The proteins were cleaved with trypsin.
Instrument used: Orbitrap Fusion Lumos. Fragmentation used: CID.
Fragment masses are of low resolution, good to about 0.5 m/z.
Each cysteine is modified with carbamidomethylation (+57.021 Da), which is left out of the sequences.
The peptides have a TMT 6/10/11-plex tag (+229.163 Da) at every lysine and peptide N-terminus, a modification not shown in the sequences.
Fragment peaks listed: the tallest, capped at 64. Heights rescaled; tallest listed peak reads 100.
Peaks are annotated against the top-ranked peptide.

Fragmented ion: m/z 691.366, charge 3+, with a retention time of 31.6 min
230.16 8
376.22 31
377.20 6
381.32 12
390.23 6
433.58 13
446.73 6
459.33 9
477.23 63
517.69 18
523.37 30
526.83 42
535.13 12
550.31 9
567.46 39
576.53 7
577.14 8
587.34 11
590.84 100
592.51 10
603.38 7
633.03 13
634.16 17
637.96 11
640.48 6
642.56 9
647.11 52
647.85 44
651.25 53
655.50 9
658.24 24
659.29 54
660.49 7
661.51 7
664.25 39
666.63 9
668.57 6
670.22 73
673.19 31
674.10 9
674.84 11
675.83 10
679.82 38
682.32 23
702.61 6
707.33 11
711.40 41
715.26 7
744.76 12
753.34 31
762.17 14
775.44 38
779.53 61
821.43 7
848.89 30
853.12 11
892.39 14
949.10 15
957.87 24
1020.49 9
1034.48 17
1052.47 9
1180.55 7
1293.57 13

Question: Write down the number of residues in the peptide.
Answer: It contains 14 residues.

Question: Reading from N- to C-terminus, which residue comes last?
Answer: K (lysine).

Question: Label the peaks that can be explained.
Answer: 376.22 y1, 377.20 y1 iso1, 390.23 y4^2, 433.58 b6^2, 446.73 y5^2, 523.37 y2, 526.83 b8^2, 567.46 b3, 590.84 b9^2, 647.11 b10^2, 651.25 y3, 661.51 y9^2, 664.25 b4, 702.61 b11-H2O^2, 711.40 b11^2, 753.34 y11^2, 775.44 b12^2, 779.53 y4, 848.89 b13^2, 892.39 y5, 1020.49 y6, 1034.48 b8-H2O, 1052.47 b8, 1180.55 b9, 1293.57 b10

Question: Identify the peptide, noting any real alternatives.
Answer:
1. LSHPSDADQIQQM(+15.99)K (confidence 99%)

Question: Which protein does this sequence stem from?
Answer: Spectrin alpha chain, erythrocytic 1 (SPTA1, A0A8D1I5R7), residues 332 to 345; the same sequence is also encoded elsewhere (other genes: 2).

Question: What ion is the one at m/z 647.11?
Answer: m/z 647.11 is due to b10^2, that is, the first 10 residues (LSHPSDADQI), charge 2+.

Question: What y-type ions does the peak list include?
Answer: y1, y2, y3, y4, y5, y6, y9 and y11.

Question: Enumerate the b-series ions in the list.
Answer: b3, b4, b6, b8, b9, b10, b11, b12 and b13.